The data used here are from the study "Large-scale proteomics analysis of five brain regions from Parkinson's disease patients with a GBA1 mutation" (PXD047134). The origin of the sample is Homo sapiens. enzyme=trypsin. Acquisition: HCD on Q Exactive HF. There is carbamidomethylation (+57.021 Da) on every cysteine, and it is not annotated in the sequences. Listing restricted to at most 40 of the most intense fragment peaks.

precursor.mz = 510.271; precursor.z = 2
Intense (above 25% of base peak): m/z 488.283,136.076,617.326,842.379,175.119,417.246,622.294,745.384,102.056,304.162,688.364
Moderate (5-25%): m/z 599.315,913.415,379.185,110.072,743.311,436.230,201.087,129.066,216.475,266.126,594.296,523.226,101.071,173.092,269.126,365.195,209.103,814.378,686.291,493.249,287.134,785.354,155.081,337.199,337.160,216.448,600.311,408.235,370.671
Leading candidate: TVAMSNLQR (likely); else ESWKALER picked at isotope +1 (unlikely)
The evidence is split between these peptides.
Ions assigned (top candidate): 101.071 is imm(Q); 175.119 is y1; 599.315 is y5-H2O; 600.311 is y5-NH3; 617.326 is y5